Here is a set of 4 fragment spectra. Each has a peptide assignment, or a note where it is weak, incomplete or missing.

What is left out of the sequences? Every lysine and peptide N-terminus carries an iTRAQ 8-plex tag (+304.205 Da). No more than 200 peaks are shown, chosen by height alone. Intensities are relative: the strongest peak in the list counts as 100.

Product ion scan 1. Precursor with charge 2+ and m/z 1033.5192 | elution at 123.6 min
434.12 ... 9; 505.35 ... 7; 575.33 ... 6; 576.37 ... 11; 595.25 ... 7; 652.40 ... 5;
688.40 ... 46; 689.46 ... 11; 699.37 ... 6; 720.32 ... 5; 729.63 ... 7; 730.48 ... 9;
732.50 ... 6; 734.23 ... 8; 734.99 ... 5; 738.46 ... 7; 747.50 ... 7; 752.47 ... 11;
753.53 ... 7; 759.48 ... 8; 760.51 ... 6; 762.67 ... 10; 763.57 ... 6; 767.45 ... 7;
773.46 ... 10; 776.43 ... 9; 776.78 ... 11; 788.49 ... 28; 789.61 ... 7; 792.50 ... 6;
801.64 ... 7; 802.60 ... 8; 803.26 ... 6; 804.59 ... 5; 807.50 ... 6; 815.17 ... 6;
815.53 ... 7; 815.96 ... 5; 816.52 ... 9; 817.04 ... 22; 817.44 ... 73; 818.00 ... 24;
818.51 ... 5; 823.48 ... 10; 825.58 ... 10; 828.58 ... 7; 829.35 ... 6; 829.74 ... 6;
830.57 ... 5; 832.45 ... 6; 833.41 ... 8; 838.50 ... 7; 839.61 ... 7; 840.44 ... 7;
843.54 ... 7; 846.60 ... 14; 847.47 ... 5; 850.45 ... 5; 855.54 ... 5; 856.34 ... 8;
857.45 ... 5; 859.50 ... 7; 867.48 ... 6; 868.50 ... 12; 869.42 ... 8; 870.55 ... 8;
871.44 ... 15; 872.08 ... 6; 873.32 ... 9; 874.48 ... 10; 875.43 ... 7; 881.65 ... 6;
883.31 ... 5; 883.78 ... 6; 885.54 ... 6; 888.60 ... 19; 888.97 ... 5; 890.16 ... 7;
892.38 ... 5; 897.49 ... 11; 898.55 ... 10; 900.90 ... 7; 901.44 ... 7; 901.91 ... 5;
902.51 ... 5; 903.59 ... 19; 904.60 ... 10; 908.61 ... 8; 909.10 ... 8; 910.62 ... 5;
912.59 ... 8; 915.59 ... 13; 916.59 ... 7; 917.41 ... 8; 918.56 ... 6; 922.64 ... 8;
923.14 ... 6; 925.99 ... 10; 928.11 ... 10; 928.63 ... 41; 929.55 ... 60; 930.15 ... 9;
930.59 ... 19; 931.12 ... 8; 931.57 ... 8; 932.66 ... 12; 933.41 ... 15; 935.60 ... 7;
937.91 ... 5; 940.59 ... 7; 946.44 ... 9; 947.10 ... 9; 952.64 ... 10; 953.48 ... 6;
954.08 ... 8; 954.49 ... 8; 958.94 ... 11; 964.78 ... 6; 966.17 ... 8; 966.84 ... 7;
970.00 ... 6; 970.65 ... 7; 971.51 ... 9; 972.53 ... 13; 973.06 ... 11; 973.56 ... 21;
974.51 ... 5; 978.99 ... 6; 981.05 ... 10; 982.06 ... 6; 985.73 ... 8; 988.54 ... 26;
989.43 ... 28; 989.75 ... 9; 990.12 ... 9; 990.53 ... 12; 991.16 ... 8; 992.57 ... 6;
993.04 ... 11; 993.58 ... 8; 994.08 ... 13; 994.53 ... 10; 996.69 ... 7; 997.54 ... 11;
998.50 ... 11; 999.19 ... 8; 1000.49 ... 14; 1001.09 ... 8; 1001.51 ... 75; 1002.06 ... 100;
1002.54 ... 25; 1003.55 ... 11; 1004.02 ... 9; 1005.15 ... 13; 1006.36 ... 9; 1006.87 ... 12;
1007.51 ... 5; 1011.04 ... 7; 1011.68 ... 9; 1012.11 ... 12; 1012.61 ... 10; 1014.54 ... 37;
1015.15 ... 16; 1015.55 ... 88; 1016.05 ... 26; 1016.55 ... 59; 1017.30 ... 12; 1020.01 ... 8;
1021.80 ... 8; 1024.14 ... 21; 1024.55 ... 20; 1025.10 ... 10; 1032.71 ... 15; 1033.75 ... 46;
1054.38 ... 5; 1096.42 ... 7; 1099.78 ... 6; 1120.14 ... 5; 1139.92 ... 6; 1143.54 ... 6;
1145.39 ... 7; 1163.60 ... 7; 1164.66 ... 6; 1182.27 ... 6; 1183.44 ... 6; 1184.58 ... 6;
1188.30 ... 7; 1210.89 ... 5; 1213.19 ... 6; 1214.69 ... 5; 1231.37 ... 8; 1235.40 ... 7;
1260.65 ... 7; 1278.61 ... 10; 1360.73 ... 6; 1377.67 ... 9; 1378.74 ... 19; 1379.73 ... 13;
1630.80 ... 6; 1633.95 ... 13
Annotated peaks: {"1016.55": "y9", "688.40": "y6", "788.49": "b5", "817.04": "y15++", "1024.55": "prec-H2O++", "1378.74": "b10", "903.59": "b6", "1379.73": "b10 M+1", "689.46": "b4", "998.50": "y9-H2O", "576.37": "b3", "904.60": "b6 M+1", "1278.61": "y11", "1377.67": "y12", "917.41": "y8", "789.61": "b5 M+1", "505.35": "b2", "1260.65": "y11-H2O", "1163.60": "y10", "885.54": "b6-H2O"}
Peptide candidates:
* EAALVDM(+15.99)VNDGVEDLR (prob. 90%)

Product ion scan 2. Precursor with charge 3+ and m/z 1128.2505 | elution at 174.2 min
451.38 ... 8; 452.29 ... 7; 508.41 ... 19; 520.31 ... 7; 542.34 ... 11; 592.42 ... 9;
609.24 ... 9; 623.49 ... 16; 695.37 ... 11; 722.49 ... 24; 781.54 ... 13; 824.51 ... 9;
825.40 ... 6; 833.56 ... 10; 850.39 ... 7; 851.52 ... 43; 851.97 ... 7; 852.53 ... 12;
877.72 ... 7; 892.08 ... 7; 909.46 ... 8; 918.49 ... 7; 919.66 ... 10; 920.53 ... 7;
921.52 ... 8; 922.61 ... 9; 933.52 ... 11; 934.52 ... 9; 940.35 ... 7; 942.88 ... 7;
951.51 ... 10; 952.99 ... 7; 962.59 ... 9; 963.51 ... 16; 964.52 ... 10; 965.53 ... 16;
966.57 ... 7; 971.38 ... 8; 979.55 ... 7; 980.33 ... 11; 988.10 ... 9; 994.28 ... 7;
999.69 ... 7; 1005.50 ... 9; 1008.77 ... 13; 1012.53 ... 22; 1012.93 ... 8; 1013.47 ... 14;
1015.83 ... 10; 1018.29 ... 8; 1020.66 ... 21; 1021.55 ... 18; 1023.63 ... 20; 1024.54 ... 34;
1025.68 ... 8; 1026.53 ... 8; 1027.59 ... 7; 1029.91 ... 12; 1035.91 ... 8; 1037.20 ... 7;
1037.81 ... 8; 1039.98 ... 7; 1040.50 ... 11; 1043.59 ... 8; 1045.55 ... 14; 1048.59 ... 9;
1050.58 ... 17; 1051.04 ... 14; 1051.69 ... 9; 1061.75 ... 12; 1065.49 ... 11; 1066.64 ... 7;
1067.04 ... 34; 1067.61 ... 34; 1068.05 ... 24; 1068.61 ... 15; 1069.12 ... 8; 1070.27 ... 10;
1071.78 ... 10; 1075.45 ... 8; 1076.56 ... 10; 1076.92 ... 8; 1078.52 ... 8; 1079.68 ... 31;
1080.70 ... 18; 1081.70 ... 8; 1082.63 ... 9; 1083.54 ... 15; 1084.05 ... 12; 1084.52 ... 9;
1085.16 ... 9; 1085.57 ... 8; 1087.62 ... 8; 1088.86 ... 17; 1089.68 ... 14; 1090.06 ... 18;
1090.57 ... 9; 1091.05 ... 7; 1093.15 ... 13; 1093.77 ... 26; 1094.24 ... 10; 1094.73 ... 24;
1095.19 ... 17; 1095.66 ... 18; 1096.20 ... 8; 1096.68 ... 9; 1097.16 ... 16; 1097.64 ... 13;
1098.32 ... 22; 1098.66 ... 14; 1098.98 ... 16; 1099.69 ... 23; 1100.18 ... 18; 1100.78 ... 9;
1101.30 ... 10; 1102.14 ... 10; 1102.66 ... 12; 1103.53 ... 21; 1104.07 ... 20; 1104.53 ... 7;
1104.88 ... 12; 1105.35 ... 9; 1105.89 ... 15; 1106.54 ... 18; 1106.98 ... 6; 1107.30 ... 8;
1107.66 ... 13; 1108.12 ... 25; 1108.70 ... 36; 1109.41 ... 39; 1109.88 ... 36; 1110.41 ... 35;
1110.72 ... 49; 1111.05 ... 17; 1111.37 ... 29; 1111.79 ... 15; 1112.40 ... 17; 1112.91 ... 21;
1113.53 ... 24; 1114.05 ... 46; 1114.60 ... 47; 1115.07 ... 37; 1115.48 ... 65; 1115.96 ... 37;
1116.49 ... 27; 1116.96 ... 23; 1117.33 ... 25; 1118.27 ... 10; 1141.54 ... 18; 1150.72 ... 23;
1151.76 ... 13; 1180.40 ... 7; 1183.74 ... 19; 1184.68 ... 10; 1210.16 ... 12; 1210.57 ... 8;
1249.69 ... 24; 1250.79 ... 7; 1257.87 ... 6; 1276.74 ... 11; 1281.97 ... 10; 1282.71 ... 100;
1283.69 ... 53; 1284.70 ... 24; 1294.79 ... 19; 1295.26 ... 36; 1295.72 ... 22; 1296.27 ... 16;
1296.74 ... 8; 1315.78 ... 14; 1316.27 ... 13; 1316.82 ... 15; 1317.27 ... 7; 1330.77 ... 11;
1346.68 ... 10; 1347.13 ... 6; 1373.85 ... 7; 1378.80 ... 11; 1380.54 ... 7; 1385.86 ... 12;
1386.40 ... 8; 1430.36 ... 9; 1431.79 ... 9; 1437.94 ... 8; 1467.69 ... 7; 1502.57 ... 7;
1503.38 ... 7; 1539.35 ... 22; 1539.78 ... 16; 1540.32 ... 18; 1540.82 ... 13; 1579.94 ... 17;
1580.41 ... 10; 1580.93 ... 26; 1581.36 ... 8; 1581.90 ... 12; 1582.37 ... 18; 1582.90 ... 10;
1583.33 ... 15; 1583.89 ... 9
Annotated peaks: {"1282.71": "b8", "1283.69": "b8 M+1", "851.52": "y5", "1067.04": "b15++", "1079.68": "y7", "722.49": "y4", "1249.69": "y9", "1150.72": "y8", "1295.72": "y20++", "1020.66": "b6", "1183.74": "b7", "508.41": "y2", "1100.18": "y17++", "1080.70": "y7 M+1", "1050.58": "y16++", "1579.94": "b11", "623.49": "y3", "1151.76": "y8 M+1", "1330.77": "b20++", "695.37": "b3", "951.51": "y14++", "1184.68": "b7 M+1", "921.52": "b5", "1437.94": "b22++", "451.38": "y1", "520.31": "a2", "1250.79": "y9 M+1"}
Peptide candidates:
* DQFPEVYVPTVFENYVADIEVDGK via the M+1 peak (prob. 80%)
* DEFPEVYVPTVFENYVADIEVDGK (prob. 5%)
Another sequence also explains some of the peaks.

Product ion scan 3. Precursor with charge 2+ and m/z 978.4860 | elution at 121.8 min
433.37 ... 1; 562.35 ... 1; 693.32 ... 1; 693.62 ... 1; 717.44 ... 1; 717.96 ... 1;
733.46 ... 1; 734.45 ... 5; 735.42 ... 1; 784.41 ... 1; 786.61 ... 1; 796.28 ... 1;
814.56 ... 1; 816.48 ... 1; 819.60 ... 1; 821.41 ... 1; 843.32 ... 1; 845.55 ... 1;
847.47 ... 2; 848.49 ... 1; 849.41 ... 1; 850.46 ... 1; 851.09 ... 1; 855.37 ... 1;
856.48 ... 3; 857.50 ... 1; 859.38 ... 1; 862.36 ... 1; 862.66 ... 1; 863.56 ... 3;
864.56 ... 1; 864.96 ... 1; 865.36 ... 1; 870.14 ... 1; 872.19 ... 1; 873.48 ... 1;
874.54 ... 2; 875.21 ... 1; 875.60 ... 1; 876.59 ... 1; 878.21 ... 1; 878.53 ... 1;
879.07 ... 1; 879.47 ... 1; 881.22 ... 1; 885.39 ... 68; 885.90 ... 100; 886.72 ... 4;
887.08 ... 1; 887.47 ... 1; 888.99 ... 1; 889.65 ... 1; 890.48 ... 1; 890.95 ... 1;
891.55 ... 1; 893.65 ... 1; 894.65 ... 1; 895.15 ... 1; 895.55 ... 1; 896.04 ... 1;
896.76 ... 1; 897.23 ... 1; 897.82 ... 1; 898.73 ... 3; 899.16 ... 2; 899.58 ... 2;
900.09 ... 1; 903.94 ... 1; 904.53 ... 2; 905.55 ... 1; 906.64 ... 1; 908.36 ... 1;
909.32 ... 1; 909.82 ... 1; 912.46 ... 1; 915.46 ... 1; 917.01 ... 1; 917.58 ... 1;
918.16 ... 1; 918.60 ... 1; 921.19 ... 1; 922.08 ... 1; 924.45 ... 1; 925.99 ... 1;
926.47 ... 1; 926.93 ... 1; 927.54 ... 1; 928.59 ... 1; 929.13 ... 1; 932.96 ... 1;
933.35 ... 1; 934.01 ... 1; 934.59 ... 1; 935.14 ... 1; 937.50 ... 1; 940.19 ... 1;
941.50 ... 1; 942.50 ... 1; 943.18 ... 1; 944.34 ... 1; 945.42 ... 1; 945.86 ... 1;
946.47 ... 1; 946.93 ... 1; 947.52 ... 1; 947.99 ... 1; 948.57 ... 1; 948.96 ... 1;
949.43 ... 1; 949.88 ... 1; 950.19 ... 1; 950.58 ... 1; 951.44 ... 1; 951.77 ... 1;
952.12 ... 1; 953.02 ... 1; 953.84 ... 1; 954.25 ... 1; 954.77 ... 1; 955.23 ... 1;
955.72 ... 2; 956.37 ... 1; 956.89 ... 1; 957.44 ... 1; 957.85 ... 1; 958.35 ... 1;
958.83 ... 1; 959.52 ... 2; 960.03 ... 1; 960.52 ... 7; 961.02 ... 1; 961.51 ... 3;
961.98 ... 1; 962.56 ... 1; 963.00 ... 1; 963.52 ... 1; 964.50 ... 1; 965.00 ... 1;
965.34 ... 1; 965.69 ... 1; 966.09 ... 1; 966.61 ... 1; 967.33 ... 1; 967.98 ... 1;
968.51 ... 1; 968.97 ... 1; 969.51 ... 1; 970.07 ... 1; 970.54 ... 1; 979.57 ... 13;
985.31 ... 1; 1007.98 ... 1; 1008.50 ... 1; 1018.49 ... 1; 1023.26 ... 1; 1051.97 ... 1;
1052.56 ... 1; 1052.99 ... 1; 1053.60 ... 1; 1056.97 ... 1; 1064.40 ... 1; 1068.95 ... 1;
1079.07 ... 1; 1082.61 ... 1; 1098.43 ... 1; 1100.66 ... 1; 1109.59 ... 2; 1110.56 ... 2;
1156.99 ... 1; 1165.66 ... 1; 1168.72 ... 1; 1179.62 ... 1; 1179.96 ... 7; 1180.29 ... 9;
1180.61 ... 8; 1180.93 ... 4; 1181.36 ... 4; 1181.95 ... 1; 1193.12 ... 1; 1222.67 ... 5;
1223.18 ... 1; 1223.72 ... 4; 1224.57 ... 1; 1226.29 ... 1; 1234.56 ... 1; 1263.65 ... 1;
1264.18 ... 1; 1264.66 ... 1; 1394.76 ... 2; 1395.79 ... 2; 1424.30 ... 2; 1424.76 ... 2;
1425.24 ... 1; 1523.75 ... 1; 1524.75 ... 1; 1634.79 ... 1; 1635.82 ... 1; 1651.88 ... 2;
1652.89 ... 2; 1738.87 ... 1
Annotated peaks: {"734.45": "b4", "1222.67": "y10", "856.48": "y6", "1109.59": "y9", "1394.76": "y12", "1395.79": "y12 M+1", "1110.56": "y9 M+1", "735.42": "b4 M+1", "857.50": "y6 M+1"}
Peptide candidates:
* QEGDLGPVYGFQWR (prob. 90%)

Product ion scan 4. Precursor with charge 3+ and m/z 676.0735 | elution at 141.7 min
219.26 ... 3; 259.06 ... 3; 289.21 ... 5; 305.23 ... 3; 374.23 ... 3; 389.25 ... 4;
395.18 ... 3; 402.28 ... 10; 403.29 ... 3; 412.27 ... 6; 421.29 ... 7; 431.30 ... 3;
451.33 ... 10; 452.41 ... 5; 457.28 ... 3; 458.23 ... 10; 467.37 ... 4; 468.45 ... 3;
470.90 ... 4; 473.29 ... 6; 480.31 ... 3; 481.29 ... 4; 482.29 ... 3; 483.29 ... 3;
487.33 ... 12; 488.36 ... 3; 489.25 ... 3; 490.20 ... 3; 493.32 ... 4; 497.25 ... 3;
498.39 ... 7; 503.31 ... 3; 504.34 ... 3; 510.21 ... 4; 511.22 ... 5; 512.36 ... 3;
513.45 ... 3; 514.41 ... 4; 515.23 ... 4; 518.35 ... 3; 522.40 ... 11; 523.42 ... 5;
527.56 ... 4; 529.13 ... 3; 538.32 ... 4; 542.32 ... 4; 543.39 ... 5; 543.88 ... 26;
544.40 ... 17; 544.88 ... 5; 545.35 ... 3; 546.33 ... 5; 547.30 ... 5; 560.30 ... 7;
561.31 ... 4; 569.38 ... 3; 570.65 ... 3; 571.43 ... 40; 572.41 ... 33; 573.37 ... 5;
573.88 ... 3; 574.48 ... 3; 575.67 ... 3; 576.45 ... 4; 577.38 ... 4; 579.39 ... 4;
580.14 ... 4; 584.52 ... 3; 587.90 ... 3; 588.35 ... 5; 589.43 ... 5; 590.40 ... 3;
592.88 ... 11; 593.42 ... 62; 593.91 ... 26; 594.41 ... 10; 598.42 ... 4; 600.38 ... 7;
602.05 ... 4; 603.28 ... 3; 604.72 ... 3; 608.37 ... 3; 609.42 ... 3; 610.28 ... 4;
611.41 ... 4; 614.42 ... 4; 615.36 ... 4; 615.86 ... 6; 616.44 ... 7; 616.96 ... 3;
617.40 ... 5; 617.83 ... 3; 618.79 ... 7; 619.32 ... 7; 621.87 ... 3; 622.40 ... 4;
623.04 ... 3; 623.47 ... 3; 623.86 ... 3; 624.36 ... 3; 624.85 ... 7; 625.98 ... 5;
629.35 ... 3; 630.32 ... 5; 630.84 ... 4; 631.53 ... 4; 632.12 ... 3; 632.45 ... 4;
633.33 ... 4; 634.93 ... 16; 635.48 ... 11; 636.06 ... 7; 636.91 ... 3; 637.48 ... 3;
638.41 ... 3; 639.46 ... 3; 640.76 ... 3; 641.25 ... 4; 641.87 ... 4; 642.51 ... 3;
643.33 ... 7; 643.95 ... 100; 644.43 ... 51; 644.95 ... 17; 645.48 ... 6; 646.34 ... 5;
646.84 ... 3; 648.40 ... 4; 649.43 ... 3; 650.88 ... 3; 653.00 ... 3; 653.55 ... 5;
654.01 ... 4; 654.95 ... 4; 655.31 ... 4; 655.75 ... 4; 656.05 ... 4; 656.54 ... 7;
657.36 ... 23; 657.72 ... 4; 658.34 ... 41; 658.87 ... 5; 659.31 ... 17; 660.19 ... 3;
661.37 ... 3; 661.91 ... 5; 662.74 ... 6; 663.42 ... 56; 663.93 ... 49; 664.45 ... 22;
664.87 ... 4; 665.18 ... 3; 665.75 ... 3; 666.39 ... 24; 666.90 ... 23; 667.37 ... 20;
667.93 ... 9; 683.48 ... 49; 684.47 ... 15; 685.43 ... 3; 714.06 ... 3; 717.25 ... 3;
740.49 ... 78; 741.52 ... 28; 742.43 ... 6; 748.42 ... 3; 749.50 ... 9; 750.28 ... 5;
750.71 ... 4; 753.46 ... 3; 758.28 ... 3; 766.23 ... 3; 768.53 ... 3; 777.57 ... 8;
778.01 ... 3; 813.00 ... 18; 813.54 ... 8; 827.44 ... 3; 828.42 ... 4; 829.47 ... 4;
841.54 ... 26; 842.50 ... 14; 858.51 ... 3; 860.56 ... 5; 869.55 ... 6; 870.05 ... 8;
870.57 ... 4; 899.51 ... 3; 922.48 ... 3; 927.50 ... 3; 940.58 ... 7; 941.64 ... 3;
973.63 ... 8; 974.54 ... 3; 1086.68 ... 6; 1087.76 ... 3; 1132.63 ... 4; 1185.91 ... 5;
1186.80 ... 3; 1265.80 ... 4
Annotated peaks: {"643.95": "b10++", "740.49": "y7", "593.42": "b9++", "663.42": "b11-H2O++", "683.48": "y6", "741.52": "y7 M+1", "543.88": "b8++", "841.54": "y8", "666.39": "y6-NH3", "813.00": "b14++", "634.93": "b10-H2O++", "684.47": "y6 M+1", "487.33": "b7++", "402.28": "y3", "777.57": "b13++", "973.63": "b7", "940.58": "y9", "1086.68": "b8", "473.29": "y4", "289.21": "y2", "941.64": "y9 M+1", "403.29": "y3 M+1", "1087.76": "b8 M+1", "974.54": "b7 M+1"}
Peptide candidates:
* QLGSGLLLVTGPLALNR (prob. 90%)

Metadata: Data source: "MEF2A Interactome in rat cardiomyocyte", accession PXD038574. Organism(s): Rattus norvegicus. Affinity purification of Flag-tagged MEF2A from primary neonatal rat cardiomyocytes was used to define the MEF2A interactome. Cleavage enzyme: trypsin. MS instrument: Orbitrap Fusion | fragmentation: CID. The fragment scans are low resolution (about ±0.5 m/z).